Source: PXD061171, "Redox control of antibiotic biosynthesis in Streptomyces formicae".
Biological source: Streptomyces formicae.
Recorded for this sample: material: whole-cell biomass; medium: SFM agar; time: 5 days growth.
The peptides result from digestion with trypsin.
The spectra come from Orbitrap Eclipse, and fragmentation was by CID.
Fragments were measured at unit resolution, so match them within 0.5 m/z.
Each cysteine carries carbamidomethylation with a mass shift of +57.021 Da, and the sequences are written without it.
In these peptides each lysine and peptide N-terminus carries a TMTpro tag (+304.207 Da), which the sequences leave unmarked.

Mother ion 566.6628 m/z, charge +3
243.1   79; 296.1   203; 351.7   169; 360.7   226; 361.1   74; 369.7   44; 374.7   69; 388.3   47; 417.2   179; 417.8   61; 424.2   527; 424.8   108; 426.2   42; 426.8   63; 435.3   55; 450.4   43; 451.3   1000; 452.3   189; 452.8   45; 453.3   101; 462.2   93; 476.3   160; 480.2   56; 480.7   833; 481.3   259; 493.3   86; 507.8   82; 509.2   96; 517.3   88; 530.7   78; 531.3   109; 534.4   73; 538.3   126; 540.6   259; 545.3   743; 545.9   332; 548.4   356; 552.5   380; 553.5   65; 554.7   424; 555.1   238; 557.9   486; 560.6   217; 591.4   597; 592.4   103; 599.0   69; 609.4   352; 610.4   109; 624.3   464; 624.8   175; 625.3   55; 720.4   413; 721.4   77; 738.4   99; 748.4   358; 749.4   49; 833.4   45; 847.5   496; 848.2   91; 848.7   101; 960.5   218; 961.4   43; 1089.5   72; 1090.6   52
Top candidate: AWADVLEGTK (prob. 0.99)
Formula: C65[13C]14H126N14[15N]4O22 | Monoisotopic mass: 1696.9645 Da | Precursor error: +1.2 ppm | Explained intensity: 58% | Bonds covered: 6 of 9 | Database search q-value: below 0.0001 | Protein: Nicotinate-nucleotide pyrophosphorylase [carboxylating] (KY5_4479, A0A291QDC1) | Location: 167-176 | Protein's organism: Streptomyces formicae
What each peak is:
y4^2: 369.7
y5-18^2: 417.2
b5^2: 424.2
y5^2: 426.2
y1: 451.3
y1 M+1: 452.3
y6^2: 476.3
b6^2: 480.7
b7^2: 545.3
y2: 552.5
y2 M+1: 553.5
y3-18: 591.4
y3: 609.4
y3 M+1: 610.4
b9^2: 624.3
y4-18 or a4: 720.4
y4: 738.4
b4: 748.4
b4 M+1: 749.4
b5: 847.5
b6: 960.5
b6 M+1: 961.4
b7: 1089.5
b7 M+1: 1090.6